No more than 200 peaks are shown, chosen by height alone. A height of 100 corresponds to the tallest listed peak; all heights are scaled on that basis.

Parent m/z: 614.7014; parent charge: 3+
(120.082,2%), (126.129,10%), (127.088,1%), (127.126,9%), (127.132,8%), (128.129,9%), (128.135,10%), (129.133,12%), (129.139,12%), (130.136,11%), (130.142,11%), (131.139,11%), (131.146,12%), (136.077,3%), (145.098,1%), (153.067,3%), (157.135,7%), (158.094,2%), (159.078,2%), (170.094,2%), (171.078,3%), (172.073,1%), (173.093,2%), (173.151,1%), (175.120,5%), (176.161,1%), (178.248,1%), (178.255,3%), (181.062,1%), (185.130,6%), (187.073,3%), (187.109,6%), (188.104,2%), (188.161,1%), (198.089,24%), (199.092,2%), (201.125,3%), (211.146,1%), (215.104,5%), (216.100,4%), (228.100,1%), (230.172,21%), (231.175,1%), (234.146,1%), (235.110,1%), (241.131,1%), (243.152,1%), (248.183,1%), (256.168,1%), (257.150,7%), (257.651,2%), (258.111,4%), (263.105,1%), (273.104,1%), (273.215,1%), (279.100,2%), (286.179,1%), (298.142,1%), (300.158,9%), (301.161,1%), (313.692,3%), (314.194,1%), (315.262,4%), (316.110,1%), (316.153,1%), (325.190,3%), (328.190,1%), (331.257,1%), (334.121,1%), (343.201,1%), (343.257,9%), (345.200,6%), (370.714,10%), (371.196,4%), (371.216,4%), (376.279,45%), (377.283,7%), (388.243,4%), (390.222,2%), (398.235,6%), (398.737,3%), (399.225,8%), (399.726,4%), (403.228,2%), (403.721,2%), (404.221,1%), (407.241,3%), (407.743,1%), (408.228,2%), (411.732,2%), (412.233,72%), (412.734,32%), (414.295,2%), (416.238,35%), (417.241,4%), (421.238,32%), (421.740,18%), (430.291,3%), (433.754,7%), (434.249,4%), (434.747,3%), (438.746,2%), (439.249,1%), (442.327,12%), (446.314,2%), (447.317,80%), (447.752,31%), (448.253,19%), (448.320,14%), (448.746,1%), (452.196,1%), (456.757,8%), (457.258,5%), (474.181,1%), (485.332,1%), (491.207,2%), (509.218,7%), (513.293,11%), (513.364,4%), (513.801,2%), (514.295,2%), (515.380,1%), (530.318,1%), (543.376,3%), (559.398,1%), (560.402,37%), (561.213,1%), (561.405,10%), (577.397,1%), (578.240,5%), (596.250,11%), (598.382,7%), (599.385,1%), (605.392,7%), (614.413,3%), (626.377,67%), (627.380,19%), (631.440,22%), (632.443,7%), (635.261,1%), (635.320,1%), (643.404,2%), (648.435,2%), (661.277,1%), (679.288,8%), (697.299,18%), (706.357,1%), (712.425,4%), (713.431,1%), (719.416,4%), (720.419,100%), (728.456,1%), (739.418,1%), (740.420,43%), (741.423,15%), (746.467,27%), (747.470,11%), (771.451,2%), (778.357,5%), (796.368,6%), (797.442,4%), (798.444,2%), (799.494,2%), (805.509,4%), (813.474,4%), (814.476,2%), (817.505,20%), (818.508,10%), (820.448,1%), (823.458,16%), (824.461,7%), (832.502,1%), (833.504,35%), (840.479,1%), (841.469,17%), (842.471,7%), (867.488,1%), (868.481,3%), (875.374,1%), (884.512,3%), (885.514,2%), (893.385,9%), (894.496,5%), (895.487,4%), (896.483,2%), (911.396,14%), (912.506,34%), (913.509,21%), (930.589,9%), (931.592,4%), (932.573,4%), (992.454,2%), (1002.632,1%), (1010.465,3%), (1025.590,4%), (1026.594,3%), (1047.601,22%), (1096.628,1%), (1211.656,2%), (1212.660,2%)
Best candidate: (+229.16)-DAPLNTALADALAK(+229.16) (0.99)
Formula: C76[13C]8H142N18[15N]2O25 | Theoretical neutral mass: 1841.0664 Da | Protein match: DNA topoisomerase 3 (topB, B8FZ29) | Location: 711-724 | Species: Desulfitobacterium hafniense | Measured neutral mass: 1841.082 Da
Fragment annotation: 126.13 -> tag reporter | 127.13 -> tag reporter | 127.13 -> tag reporter | 128.13 -> tag reporter | 128.14 -> tag reporter | 129.13 -> tag reporter | 129.14 -> tag reporter | 130.14 -> tag reporter | 130.14 -> tag reporter | 131.14 -> tag reporter | 131.15 -> tag reporter | 145.10 -> int TA-CO | 157.14 -> int AL-CO | 159.08 -> int AD-CO | 173.09 -> int TA | 185.13 -> int AL | 187.07 -> int AD | 188.10 -> int NT-CO | 198.09 -> int NT-H2O | 199.09 -> int NT-H2O M+1 | 211.15 -> int PL | 216.10 -> int NT | 230.17 -> whole tag | 231.18 -> whole tag M+1 | 256.17 -> int ALA | 258.11 -> int ADA | 286.18 -> int TAL | 300.16 -> int LAD | 301.16 -> int LAD M+1 | 325.19 -> int PLN | 345.20 -> b(1) | 371.20 -> int ALAD | 376.28 -> y(1) | 377.28 -> y(1) M+1 | 388.24 -> a(2) | 416.24 -> b(2) | 417.24 -> b(2) M+1 | 430.29 -> y(2)-NH3 | 447.32 -> y(2) | 448.32 -> y(2) M+1 | 513.29 -> b(3) | 514.30 -> b(3) M+1 | 543.38 -> y(3)-NH3 | 560.40 -> y(3) | 561.41 -> y(3) M+1 | 598.38 -> a(4) | 599.39 -> a(4) M+1 | 626.38 -> b(4) | 627.38 -> b(4) M+1 | 631.44 -> y(4) | 632.44 -> y(4) M+1 | 712.43 -> a(5) | 713.43 -> a(5) M+1 | 728.46 -> y(5)-H2O | 740.42 -> b(5) | 741.42 -> b(5) M+1 | 746.47 -> y(5) | 747.47 -> y(5) M+1 | 799.49 -> y(6)-H2O | 813.47 -> a(6) | 814.48 -> a(6) M+1 | 817.51 -> y(6) | 818.51 -> y(6) M+1 | 823.46 -> b(6)-H2O | 824.46 -> b(6)-H2O M+1 | 841.47 -> b(6) | 842.47 -> b(6) M+1 | 884.51 -> a(7) | 885.51 -> a(7) M+1 | 894.50 -> b(7)-H2O | 895.49 -> b(7)-NH3 | 912.51 -> b(7) | 913.51 -> b(7) M+1 | 930.59 -> y(7) | 931.59 -> y(7) M+1 | 1025.59 -> b(8) | 1026.59 -> b(8) M+1 | 1096.63 -> b(9) | 1211.66 -> b(10) | 1212.66 -> b(10) M+1

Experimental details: Organism of origin: Desulfitobacterium hafniense DCB-2. Cleaved with trypsin. Spectra from Orbitrap Fusion Lumos, fragmentation method HCD.